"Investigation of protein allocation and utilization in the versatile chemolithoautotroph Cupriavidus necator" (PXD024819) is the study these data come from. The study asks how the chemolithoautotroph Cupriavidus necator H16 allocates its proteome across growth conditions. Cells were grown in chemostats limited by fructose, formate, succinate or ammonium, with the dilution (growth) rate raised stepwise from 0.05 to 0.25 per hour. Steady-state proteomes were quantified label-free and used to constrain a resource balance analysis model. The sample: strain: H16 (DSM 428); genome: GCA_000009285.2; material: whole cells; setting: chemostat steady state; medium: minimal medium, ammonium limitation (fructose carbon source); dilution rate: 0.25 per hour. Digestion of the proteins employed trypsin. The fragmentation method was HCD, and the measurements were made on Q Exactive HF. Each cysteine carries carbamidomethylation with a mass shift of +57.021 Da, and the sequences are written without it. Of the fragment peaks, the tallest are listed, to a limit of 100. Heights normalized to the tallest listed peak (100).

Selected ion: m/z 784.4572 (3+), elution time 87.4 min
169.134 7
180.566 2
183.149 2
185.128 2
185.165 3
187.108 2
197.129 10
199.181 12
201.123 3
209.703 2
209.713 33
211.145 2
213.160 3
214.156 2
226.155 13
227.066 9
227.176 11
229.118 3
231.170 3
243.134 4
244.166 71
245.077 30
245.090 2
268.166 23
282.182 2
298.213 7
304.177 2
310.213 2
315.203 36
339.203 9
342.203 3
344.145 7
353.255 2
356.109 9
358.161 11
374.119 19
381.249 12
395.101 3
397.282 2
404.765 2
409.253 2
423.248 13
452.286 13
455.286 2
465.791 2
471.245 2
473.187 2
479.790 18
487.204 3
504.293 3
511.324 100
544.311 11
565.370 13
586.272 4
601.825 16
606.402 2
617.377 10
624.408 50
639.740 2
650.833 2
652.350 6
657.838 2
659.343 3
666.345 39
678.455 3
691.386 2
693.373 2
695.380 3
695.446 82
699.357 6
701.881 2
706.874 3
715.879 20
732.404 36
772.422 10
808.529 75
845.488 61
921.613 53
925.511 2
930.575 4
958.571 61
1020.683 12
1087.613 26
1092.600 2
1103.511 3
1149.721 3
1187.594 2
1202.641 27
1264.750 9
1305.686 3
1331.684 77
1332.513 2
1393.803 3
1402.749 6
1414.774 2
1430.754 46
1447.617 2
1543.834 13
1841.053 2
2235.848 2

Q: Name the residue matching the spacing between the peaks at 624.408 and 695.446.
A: The gap amounts to 71.038; the matching residue is alanine (A) at residue mass 71.037.

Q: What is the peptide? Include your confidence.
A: RFSLLDLIEDEVLLALPVAPK
Confidence: very strong, 99%
Other possibilities: none in contention

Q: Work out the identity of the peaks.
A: int. PV-CO (169.134) | int. LP-CO (183.149) | int. LA (185.128) | int. VL-CO (185.165) | int. PV (197.129) | int. LL-CO (199.181) | int. SL (201.123) | int. LP (211.145) | int. VL (213.160) | y(2)-H2O (226.155) | int. ED-H2O (227.066) | int. LL (227.176) | int. LD (229.118) | int. IE (243.134) | y(2) (244.166) | int. ED (245.077) | int. PVA (268.166) | int. ALP (282.182) | int. LLA (298.213) | b(2) (304.177) | int. LPV (310.213) | y(3) (315.203) | int. LLD (342.203) | int. DEV (344.145) | int. EDE-H2O (356.109) | int. IED (358.161) | int. EDE (374.119) | int. ALPV (381.249) | int. VLLA (397.282) | y(8)++ (404.765) | b(7)++ (423.248) | int. LLDL (455.286) | int. DLIE (471.245) | int. EDEV (473.187) | b(8)++ (479.790) | int. IEDE (487.204) | b(4) (504.293) | y(5) (511.324) | b(9)++ (544.311) | b(10)++ (601.825) | b(5) (617.377) | y(6) (624.408) | b(11)-NH3++ (657.838) | b(11)++ (666.345) | y(7) (695.446) | b(12)-H2O++ (706.874) | b(12)++ (715.879) | b(6) (732.404) | b(13)++ (772.422) | y(8) (808.529) | b(7) (845.488) | y(9) (921.613) | a(8) (930.575) | b(8) (958.571) | y(10) (1020.683) | b(9) (1087.613) | y(11) (1149.721) | b(10) (1202.641) | y(12) (1264.750) | b(11) (1331.684) | y(13) (1393.803) | a(12) (1402.749) | b(12) (1430.754) | b(13) (1543.834) | b(16) (1841.053)

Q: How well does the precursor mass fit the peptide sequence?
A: Theoretical m/z = 784.4577, thus error = -0.6 ppm.

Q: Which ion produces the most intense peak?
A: The peak at m/z 511.324 is the ion y(5), which here means the last 5 residues (PVAPK), charge 1+.